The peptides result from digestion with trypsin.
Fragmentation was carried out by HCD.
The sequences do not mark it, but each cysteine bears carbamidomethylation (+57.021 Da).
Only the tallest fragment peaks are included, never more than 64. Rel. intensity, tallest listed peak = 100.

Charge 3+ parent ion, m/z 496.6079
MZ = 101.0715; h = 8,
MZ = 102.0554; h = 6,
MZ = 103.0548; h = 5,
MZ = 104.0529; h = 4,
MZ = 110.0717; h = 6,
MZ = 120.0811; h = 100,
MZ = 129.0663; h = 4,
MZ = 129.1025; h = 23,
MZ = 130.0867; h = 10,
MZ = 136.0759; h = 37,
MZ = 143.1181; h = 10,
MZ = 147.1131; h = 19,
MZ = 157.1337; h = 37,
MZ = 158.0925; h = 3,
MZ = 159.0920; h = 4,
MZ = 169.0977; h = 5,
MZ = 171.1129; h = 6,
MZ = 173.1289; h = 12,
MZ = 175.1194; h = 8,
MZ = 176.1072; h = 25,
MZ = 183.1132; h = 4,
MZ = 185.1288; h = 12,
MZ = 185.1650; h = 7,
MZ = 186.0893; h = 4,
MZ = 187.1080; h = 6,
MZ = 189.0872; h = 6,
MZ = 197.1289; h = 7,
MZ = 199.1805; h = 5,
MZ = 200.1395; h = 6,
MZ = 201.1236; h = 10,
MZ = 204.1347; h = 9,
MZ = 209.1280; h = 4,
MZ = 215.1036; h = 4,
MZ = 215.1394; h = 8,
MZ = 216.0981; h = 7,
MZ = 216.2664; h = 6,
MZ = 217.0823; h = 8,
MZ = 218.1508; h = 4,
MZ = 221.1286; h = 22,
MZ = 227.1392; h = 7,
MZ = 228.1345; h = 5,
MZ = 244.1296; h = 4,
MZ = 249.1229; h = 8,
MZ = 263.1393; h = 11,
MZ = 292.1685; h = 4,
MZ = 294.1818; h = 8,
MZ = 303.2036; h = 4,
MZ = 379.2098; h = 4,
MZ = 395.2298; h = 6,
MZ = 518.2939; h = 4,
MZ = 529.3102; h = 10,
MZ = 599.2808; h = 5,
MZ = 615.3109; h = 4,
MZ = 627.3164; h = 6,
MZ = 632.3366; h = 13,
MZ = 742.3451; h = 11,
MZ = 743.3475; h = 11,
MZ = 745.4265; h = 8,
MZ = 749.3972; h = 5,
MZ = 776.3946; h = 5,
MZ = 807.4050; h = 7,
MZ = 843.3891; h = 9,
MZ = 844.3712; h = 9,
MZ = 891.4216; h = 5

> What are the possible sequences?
{"AISESGVVINTNVGK": 0.99}

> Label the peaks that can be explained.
{"imm E": 102.0554, "y1-18": 129.1025, "y1-17": 130.0867, "y1": 147.1131, "a2": 157.1337, "b2": 185.1288, "y2-17": 187.1080, "y2": 204.1347, "y4^2+": 209.1280, "int. SGV": 244.1296, "y3": 303.2036, "y5": 518.2939, "y6-17": 615.3109, "y6": 632.3366, "y7": 745.4265}

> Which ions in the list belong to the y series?
y1, y2, y3, y4, y5, y6 and y7.

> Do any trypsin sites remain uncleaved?
Zero missed sites.

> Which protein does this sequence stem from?
Carboxylesterase 1C (Ces1c, P23953, Mus musculus), residues 243 to 257.

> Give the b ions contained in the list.
b2.